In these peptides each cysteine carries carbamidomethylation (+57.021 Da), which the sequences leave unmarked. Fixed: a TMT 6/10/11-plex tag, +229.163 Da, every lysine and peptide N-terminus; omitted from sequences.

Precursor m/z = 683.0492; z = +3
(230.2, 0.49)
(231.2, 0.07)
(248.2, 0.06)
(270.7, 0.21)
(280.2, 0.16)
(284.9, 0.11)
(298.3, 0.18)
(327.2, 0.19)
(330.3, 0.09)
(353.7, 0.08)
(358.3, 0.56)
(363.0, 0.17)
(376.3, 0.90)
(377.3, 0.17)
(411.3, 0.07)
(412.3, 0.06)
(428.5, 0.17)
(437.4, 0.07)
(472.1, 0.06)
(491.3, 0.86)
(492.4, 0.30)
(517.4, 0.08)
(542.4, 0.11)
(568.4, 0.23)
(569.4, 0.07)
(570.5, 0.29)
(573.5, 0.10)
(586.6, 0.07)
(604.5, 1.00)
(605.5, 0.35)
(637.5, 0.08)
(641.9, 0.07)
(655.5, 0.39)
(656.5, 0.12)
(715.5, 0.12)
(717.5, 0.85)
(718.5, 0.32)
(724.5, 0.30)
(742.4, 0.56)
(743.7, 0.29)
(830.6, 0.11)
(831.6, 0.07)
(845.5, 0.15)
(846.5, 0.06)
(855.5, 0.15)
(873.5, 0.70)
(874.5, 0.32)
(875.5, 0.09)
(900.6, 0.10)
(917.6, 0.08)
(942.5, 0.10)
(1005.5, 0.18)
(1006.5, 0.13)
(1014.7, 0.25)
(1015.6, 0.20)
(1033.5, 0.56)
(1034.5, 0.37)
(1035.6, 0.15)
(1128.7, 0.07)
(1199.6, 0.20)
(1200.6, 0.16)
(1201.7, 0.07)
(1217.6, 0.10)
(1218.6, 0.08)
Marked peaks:
376.3 → y1 +K
491.3 → y2 +D
604.5 → y3 +L
717.5 → y4 +I
830.6 → y5 +I
917.6 → y6 +S
1014.7 → y7 +P
358.3 → b1 +Q
568.4 → b3 +PL
284.9 → b3^2+
655.5 → b4 +S
742.4 → b5 +S
873.5 → b6 +M
1033.5 → b7 +C
517.4 → b7^2+
1217.6 → b9 +PS
586.6 → y3-18
900.6 → y6-17
637.5 → b4-18
724.5 → b5-18
855.5 → b6-18
330.3 → a1
845.5 → y13^2+ or a6
377.3 → y1 iso1
492.4 → y2 iso1
569.4 → b3 iso1
605.5 → y3 iso1
656.5 → b4 iso1
718.5 → y4 iso1
831.6 → y5 iso1
874.5 → b6 iso1
1015.6 → y7 iso1
1034.5 → b7 iso1
1218.6 → b9 iso1
Best candidate: QPLSSMCPSIILDK, probability 0.99
Mods: only the fixed ones | Calculated mass: 2046.1259 Da | Matched intensity: 71% | Bonds covered: 12 of 13 | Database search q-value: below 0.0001 | Taxon: Mus musculus | Residues whose order the peaks leave open: P2-L3

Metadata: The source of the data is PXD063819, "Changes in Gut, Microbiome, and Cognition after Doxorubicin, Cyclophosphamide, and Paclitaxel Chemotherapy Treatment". The sample derives from Mus musculus. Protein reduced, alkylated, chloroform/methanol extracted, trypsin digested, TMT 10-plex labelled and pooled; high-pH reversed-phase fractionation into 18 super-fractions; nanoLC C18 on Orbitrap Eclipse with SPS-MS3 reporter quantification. Digestion: trypsin. Instrument: Orbitrap Eclipse. Fragment tolerance: 0.5 m/z.